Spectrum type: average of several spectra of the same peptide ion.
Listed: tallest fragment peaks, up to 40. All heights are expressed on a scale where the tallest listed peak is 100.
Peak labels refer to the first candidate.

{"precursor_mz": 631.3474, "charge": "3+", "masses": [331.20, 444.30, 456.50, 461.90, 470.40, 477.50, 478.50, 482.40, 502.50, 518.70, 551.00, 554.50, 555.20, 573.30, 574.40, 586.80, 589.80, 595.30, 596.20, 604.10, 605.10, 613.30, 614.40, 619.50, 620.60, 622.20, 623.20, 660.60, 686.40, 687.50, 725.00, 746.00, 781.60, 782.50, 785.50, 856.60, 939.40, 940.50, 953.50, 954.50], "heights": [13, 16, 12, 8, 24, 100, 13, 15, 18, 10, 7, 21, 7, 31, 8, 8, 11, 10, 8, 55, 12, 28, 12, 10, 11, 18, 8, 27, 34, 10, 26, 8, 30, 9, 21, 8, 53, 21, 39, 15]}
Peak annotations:
331.20 → y3
444.30 → y4
573.30 → y5
686.40 → y6
785.50 → y7
856.60 → y8
953.50 → y9
477.50 → y9(2+)
551.00 → y10(2+)
586.80 → y11(2+)
939.40 → b8
470.40 → b8(2+)
518.70 → b9(2+)
554.50 → b10(2+)
604.10 → b11(2+)
660.60 → b12(2+)
725.00 → b13(2+)
781.60 → b14(2+)
555.20 → y5-H2O
574.40 → y5+i
687.50 → y6+i
940.50 → b8+i
954.50 → y9+i
Potential peptides:
#1 IENHVQAFPAVLEIPSK (0.99)
Elemental formula: C87H138N22O25; Explained intensity: 74%; Backbone bonds with an ion: 9 of 16; Source protein: V-type proton ATPase subunit F (vma7, O43046); Location: 83-99

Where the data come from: The material is from Schizosaccharomyces pombe. MS/MS fragmentation: CID. Fragment tolerance: 0.5 m/z.